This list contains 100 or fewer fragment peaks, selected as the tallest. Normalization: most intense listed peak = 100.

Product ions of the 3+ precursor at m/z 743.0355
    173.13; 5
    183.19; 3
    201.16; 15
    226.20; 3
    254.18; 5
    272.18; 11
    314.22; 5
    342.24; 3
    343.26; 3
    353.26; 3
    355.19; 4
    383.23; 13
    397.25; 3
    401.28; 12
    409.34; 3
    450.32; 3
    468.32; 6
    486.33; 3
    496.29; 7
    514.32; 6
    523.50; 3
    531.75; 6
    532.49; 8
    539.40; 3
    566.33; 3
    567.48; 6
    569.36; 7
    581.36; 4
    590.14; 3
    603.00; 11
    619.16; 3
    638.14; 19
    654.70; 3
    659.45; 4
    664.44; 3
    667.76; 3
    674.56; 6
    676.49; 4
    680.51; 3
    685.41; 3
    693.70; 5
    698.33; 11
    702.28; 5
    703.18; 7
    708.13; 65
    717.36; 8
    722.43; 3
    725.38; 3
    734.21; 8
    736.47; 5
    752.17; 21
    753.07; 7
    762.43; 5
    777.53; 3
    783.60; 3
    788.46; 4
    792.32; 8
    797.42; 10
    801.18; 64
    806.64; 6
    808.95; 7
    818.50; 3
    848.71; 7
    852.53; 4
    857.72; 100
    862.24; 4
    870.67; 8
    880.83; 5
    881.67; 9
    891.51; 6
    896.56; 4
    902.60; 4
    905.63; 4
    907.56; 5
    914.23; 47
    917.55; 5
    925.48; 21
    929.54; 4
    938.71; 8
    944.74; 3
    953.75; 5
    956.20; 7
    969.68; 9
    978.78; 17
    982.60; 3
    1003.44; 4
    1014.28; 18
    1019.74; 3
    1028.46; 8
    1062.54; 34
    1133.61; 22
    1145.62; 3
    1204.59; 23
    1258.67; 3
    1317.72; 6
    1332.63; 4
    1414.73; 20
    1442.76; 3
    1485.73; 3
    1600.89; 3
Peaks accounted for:
a2	173.13
b2-H2O	183.19
b2	201.16
y2 or b3	272.18
b4-H2O	383.23
b4	401.28
y3	409.34
a5	486.33
b5	514.32
y8^2	531.75
y4	569.36
y10^2	603.00
y11^2	659.45
y5	698.33
y12^2	708.13
y6	797.42
y14^2	801.18
y15^2	857.72
y7-H2O	907.56
y16^2	914.23
y7	925.48
b18-H2O^2 or y17-H2O^2	969.68
y17^2 or b18^2	978.78
y18^2	1014.28
y8	1062.54
y9	1133.61
y10	1204.59
y11	1317.72
y12	1414.73
y13	1485.73
y14	1600.89
Sequence: EAAEILDAPIAAHQVEC(+57.02)HPR
Estimated confidence: almost certain
Other contenders: none found
Formula: C95H151N29O31S | Monoisotopic mass: 2226.0852 Da | Error: -0.2 ppm | Explained intensity: 62% | Bonds covered: 15 of 19 | Stretches of unproven order: E1-A2, A3-E4, H18-R20

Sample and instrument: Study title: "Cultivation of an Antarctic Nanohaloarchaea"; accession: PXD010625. Conditions of this sample: run type: fraction series; organism: Candidatus Nanohaloarchaeum antarcticus with Halorubrum lacusprofundi (enrichment co-culture); material: cells (whole cell protein extract); extract: SDS-PAGE gel slice, in-gel trypsin digest; fraction: gel slice below 52 kDa. Enzyme used for proteolysis: trypsin. MS used: Orbitrap Fusion Lumos. Fragment m/z values are accurate only to about 0.5.